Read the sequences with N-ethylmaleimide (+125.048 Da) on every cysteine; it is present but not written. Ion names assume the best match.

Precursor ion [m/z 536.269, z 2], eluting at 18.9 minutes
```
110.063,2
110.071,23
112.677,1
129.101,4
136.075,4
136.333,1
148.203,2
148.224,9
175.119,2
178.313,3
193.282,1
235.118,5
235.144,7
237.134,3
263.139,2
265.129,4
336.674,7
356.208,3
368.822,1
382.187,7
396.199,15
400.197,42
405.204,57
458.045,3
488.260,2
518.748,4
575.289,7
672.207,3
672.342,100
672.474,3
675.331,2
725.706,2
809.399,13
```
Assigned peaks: 110.071 (Imm-H); 136.075 (Imm-Y); 175.119 (y1); 235.118 (internal-HP); 235.144 (a2); 237.134 (internal-VH); 263.139 (b2); 336.674 (y6++); 382.187 (b3-H2O); 396.199 (y7-H2O++); 400.197 (b3); 405.204 (y7++); 488.260 (y4); 575.289 (y5); 672.342 (y6); 809.399 (y7)
Plausible peptides:
#1 YVHPSQQGR | very high, 99%
PTMs: none | Formula: C46H70N16O14 | Calculated mass: 1070.5257 Da | Share of listed intensity explained: 85% | Backbone bonds with an ion: 5 of 8 | Observed mass: 1070.523 Da | Peptide ends: one end was not made by the enzyme | Residues the ladder does not order: Y1-V2, Q6-G8

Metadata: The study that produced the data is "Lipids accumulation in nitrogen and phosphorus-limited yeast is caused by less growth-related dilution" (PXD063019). The study covers Yarrowia lipolytica and Rhodotorula toruloides. Conditions of this sample: strain: IFO0880; material: cells; method: label-free data-dependent acquisition, Orbitrap Fusion Lumos. The proteins underwent trypsin digestion. Peptide fragmentation: HCD.